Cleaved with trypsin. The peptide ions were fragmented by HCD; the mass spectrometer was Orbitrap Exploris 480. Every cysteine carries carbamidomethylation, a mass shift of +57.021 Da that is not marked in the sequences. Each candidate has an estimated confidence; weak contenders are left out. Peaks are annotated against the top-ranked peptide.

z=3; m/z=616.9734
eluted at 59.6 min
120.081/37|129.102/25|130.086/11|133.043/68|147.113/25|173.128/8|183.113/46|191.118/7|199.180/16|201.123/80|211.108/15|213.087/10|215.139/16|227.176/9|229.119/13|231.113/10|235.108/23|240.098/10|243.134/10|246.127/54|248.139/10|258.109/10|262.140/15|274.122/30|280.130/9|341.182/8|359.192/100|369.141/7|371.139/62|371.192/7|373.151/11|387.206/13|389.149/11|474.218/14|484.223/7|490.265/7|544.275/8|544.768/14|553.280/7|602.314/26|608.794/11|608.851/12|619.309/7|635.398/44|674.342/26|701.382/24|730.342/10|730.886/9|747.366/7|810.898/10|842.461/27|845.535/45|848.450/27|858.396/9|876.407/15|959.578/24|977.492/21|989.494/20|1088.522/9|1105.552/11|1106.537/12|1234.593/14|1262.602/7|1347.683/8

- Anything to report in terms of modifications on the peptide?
  No.

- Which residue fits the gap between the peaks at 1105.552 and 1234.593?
  Spacing 129.041 -> glutamate (E), residue mass 129.043.

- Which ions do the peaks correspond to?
  147.11 = y1 +K, 262.14 = y2 +D, 359.19 = y3 +P, 474.22 = y4 +D, 602.31 = y5 +K, 701.38 = y6 +V, 848.45 = y7 +F, 977.49 = y8 +E, 1105.55 = y9 +Q, 553.28 = y9 2+, 1234.59 = y10 +E, 1347.68 = y11 +L, 674.34 = y11 2+, 730.89 = y12 2+ +L, 810.90 = y13 2+ +C, 229.12 = b2 +EV, 389.15 = b3 +C, 129.10 = y1-H2O, 130.09 = y1-NH3, 341.18 = y3-H2O, 1088.52 = y9-NH3, 544.28 = y9-H2O 2+, 544.77 = y9-NH3 2+, 608.79 = y10-H2O 2+, 211.11 = b2-H2O, 371.14 = b3-H2O, 484.22 = b4-H2O, 201.12 = a2, 199.18 = internal LL-CO, 213.09 = internal DP, 215.14 = internal LE-CO, 227.18 = internal LL, 240.10 = internal EQ-H2O, 243.13 = internal LE, 246.13 = internal CL-CO, 258.11 = internal EQ, 274.12 = internal CL, 371.19 = internal LEQ, 387.21 = internal CLL, 490.27 = internal FVKD, 120.08 = Imm-F, 133.04 = Imm-C(cam)

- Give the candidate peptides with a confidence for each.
  EVCLLEQEFVKDPDK (prob. 99%)

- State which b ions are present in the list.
  b2 and b3.

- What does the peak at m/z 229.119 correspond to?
  That peak, m/z 229.119, is b2: the first 2 residues (EV), charge 1+.

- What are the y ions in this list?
  y1, y2, y3, y4, y5, y6, y7, y8, y9, y10, y11, y12 and y13.